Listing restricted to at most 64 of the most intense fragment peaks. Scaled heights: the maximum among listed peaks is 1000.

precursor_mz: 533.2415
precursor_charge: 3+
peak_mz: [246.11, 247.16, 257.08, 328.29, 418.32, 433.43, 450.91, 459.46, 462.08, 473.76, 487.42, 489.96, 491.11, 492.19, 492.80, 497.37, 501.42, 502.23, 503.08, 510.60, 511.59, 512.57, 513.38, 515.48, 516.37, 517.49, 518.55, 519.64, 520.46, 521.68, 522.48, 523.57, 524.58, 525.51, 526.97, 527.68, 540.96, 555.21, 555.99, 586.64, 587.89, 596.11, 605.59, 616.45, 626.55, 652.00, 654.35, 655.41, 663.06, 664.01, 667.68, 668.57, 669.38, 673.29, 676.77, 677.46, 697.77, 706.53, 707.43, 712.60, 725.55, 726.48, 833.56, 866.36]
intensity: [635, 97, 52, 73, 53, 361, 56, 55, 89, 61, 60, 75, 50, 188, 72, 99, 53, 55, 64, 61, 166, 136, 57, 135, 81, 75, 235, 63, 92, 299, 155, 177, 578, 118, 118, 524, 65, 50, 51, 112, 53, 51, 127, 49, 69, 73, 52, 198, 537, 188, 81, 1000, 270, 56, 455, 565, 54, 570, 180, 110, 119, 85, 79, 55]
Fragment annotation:
- 540.96: y9^2
- 605.59: y10^2 +E
- 663.06: y11^2 +D
- 676.77: b11^2
- 712.60: b12^2 +A
- 246.11: y2 or a2
- 706.53: y6 or y12^2
- 527.68: precursor-H2O^3
Interpretation: WSDEFRAGC[Carbamidomethyl]KDAR [good, 95%]
Mods: carbamidomethylation on C9; Molecular formula: C67H100N22O22S; Precursor error: -4.8 ppm; Intensity explained: 28%; Cleavages seen: 5 of 12; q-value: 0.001; From protein: GH16 domain-containing protein (CHLRE_02g115950v5, A0A2K3E3A1); Protein's organism: Chlamydomonas reinhardtii; Precursor neutral mass: 1596.703 Da

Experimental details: This one is from Chlamydomonas reinhardtii. Sample details: run type: fraction series; strain: UTEX 2337 (cell wall-less); material: whole cells; extract: nuclear extract (CelLytic PN kit); method: size exclusion fractionation (BioSep-SEC-s4000), Orbitrap Fusion; fraction: 34. The protease here was trypsin. Fragment tolerance: 0.5 m/z.